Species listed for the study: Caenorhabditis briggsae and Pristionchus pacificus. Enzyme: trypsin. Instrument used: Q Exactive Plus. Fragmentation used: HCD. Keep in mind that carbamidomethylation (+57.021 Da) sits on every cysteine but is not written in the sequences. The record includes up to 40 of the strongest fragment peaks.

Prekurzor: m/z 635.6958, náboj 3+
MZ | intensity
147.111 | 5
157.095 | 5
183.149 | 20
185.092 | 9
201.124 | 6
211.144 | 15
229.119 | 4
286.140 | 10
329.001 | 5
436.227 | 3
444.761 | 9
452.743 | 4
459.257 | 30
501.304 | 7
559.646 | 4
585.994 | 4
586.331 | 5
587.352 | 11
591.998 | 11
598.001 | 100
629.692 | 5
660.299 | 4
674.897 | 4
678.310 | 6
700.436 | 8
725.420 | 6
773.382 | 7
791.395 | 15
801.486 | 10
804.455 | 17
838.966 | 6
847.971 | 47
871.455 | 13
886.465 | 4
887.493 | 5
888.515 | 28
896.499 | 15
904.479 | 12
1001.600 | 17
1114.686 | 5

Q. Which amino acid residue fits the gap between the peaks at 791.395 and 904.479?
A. The difference is 113.084, which corresponds to leucine or isoleucine (L/I), residue mass 113.084.

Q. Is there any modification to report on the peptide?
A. No, nothing to report.

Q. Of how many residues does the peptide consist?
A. Residues: 18.

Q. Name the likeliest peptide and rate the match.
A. LPSGTTSFILSTLKPNTK
How sure: 0.99

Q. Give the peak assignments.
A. y1 (147.111); a2 (183.149); internal PS (185.092); internal LS (201.124); b2 (211.144); y8²⁺ (444.761); y4 (459.257); y9²⁺ (501.304); y5 (587.352); y17³⁺ (598.001); prec-H2O³⁺ (629.692); y12²⁺ (674.897); y6 (700.436); y13²⁺ (725.420); b8-H2O (773.382); b8 (791.395); y7 (801.486); y15²⁺ (804.455); y16-H2O²⁺ (838.966); y16²⁺ (847.971); b9-H2O (886.465); y17-H2O²⁺ (887.493); y8 (888.515); y17²⁺ (896.499); b9 (904.479); y9 (1001.600); y10 (1114.686)